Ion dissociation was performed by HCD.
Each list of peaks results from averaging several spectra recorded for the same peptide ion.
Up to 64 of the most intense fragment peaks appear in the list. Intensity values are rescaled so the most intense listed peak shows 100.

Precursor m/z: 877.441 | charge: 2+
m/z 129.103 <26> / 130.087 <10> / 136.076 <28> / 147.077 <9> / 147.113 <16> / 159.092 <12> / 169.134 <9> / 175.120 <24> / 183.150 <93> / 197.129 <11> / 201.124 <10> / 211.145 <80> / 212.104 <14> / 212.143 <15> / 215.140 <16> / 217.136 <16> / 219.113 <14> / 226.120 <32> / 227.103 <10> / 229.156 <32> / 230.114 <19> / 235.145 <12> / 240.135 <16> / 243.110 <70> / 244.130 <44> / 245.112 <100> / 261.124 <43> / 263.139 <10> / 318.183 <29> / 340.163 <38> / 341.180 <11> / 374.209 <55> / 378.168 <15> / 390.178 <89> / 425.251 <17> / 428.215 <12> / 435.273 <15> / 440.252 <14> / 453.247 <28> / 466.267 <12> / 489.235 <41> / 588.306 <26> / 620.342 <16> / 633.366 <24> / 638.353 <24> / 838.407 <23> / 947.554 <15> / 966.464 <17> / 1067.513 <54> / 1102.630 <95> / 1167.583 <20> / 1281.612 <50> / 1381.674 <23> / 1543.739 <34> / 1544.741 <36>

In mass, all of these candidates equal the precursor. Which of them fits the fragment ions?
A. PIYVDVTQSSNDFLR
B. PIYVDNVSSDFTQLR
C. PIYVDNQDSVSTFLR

A (PIYVDVTQSSNDFLR).

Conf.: firm
Ions assigned:
136.08,immonium Y
175.12,y1
183.15,a2
211.15,b2
374.21,b3
378.17,int(YVD)
435.27,y3
588.31,b5
838.41,y7
966.46,y8
1067.51,y9
1281.61,y11
1543.74,y13
1544.74,y13 13C